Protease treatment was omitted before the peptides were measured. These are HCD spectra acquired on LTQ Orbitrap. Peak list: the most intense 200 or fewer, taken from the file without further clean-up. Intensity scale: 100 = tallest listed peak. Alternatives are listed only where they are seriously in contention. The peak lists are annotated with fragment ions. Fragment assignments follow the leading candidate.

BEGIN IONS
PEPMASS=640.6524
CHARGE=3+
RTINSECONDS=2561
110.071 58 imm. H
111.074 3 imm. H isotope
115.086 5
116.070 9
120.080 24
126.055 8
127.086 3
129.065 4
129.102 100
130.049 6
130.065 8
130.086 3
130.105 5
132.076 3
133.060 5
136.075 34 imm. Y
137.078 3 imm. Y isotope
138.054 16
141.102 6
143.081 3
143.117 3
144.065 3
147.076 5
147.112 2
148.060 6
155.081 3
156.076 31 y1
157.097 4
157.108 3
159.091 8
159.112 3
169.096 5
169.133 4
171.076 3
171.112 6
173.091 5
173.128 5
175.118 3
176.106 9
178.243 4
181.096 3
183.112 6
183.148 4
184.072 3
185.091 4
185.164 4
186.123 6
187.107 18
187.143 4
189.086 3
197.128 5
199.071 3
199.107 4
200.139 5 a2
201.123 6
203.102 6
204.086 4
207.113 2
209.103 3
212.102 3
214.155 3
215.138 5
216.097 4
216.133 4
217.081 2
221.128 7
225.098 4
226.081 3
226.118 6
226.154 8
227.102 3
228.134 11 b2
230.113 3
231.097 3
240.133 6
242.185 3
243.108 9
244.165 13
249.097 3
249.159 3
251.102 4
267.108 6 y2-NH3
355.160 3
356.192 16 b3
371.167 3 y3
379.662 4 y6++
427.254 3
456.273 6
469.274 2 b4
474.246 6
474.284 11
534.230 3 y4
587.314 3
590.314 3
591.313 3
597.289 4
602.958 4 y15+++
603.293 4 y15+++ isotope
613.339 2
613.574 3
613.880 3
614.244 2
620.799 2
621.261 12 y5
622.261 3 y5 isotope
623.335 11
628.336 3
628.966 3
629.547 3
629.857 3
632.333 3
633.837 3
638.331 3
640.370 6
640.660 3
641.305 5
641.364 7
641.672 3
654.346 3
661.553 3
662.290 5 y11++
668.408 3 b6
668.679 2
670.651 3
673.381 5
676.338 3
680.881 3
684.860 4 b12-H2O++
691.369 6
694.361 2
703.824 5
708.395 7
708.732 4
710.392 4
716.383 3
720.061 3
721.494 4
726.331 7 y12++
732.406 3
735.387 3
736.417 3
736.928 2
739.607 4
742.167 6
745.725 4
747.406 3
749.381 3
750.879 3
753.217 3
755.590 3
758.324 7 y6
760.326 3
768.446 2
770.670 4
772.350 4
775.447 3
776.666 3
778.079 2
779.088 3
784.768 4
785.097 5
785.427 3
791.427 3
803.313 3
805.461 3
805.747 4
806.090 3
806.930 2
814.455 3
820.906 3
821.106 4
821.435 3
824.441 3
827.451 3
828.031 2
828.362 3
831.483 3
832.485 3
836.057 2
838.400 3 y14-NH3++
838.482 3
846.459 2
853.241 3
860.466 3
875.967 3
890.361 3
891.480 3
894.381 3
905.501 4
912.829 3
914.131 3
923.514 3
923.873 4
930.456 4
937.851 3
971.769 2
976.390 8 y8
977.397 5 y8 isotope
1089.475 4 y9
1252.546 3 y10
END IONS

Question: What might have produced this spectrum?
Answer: INQIKAYISMHSYSQH
P(correct): 0.99